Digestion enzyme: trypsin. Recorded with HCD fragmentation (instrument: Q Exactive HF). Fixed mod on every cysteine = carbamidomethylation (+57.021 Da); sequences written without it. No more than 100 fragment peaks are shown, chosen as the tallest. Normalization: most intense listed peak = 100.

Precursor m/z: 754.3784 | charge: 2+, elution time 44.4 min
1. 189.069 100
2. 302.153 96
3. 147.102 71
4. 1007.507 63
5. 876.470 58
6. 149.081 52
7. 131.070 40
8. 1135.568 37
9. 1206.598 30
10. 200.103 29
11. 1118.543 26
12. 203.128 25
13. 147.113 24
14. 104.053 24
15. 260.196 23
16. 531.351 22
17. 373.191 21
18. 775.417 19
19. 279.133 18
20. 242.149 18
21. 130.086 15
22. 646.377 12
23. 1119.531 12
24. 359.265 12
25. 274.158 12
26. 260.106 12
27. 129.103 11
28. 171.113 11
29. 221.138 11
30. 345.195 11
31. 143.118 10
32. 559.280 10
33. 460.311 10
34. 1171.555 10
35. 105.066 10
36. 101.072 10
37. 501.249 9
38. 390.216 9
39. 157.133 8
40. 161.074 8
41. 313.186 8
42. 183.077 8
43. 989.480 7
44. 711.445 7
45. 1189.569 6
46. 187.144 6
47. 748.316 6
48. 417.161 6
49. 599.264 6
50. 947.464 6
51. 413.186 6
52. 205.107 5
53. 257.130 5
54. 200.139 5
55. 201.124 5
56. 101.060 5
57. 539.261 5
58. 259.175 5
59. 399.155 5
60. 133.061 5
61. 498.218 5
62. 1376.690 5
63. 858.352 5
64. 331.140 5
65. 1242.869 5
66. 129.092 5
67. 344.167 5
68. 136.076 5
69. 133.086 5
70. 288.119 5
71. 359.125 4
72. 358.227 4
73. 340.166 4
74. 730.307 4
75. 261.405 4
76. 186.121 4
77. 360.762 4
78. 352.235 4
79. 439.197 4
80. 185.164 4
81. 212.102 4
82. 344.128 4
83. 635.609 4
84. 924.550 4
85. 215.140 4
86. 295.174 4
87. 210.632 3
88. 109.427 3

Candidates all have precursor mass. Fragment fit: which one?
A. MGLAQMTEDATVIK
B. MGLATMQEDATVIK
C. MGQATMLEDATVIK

A (MGLAQMTEDATVIK). Count the b and y ions that match: 15 for A, 13 for B and 9 for C.

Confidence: almost certain
Fragment ions:
101.07	immonium Q
104.05	immonium M
129.10	y1-H2O
130.09	y1-NH3
143.12	int. GL-CO
147.11	y1
161.07	a2
171.11	int. GL
189.07	b2
200.10	int. AQ
201.12	int. TV
242.15	int. GLA
260.11	int. QM
260.20	y2
274.16	a3
288.12	int. DAT
302.15	b3
313.19	int. LAQ
331.14	int. AQM
345.20	a4
359.27	y3
373.19	b4
417.16	int. TEDA
460.31	y4
501.25	b5
531.35	y5
559.28	y10-H2O++
646.38	y6
775.42	y7
876.47	y8
1007.51	y9
1118.54	y10-NH3
1135.57	y10
1189.57	y11-NH3
1206.60	y11